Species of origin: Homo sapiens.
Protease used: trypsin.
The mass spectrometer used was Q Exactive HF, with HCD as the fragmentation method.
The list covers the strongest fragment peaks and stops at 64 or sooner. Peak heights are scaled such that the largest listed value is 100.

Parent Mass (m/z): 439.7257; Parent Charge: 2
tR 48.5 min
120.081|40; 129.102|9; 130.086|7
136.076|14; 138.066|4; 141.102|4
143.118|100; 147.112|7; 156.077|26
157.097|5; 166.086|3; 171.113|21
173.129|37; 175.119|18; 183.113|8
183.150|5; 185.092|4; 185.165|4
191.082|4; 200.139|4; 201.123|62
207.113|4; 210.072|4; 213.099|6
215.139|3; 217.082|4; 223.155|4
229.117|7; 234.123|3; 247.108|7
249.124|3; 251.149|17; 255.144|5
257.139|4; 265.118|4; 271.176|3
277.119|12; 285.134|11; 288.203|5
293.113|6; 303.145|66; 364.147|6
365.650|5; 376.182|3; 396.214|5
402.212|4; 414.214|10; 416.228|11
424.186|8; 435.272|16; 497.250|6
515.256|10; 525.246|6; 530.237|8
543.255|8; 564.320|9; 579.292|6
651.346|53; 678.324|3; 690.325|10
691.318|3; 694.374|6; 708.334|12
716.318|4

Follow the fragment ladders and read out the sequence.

The precursor's neutral mass is 877.437 Da, given m/z 439.7257 and charge 2+.

Series: y; read from: C-terminus; start: water plus a proton (19.018):
y1 166.086: +147.068 = F
y2 303.145: +137.059 = H
y3 416.228: +113.083 = L/I
y4 579.292: +163.064 = Y
y5 708.334: +129.042 = E
Going from the last y ion to the whole peptide (MH+): 170.11 = perhaps A + V, or G + L/I (order unknown)

Putting the steps together: <170.11>EYLHF. This is not a full sequence. Leu and Ile weigh the same, so both are written L.

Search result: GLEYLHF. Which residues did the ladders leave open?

170.11: GL, 170.106 by calculation
The whole peptide comes to 877.433 Da, against 877.437 measured.

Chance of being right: 98%
Fragment ions: imm F 120.081; imm Y 136.076; a_2 143.118; y_1 166.086; b_2 171.113; y_2-H2O 285.134; y_2 303.145; y_6-H2O++ 402.212; internal YLH 414.214; y_3 416.228; internal EYLH 543.255; y_4 579.292; y_5-H2O 690.325; y_5 708.334